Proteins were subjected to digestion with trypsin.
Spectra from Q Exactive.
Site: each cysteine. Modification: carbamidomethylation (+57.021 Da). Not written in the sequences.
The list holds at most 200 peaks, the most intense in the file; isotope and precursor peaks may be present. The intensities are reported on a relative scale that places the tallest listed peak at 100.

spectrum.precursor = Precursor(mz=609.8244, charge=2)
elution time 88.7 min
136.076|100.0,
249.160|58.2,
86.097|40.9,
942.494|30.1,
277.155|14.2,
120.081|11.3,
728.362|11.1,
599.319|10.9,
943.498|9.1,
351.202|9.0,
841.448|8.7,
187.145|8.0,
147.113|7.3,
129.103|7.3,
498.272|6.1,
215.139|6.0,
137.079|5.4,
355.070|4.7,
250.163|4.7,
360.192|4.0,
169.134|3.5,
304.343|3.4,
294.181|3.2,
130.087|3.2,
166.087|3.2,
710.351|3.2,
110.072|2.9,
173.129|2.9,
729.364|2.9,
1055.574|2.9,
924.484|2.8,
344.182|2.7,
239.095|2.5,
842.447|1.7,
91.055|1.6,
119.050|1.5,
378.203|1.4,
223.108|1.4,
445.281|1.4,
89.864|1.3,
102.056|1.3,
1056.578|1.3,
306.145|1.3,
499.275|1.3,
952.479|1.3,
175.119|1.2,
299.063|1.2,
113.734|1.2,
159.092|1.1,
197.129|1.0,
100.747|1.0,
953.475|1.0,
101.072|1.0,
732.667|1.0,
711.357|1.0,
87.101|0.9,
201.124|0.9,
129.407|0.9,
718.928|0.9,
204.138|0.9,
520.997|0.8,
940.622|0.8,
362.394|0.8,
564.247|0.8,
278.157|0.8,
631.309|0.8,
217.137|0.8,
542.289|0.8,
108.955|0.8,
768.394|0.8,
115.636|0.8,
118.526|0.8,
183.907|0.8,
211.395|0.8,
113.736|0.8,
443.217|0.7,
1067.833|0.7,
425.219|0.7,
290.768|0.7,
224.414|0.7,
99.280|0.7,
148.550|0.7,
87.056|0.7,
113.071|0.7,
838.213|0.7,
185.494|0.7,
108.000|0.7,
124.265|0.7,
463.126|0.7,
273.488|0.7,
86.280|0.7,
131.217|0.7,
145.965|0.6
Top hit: YLTLETFGFK (99%)
PTMs: none
Elemental formula: C60H87N11O16
Calculated monoisotopic mass: 1217.6332 Da
Precursor error: +0.8 ppm
Share of listed intensity explained: 85%
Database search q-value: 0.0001
Order not shown by the fragments: none
Assignments: {"136.076": "immonium Y", "249.160": "a2", "86.097": "immonium L/I", "942.494": "y8", "277.155": "b2", "120.081": "immonium F", "728.362": "y6", "599.319": "y5", "943.498": "y8 13C", "351.202": "y3", "841.448": "y7", "187.145": "int(LT-CO)", "147.113": "y1", "129.103": "y1-H2O", "498.272": "y4", "215.139": "int(LT)", "137.079": "immonium Y 13C", "250.163": "a2 13C", "360.192": "b3-H2O", "294.181": "y2", "130.087": "y1-NH3", "710.351": "y6-H2O", "729.364": "y6 13C", "1055.574": "y9", "924.484": "y8-H2O", "344.182": "int(TLE)", "842.447": "y7 13C", "378.203": "b3", "102.056": "immonium E", "1056.578": "y9 13C", "306.145": "int(TFG)", "499.275": "y4 13C", "197.129": "int(LT-H2O)", "711.357": "y6-H2O 13C", "87.101": "immonium L/I 13C", "278.157": "b2 13C"}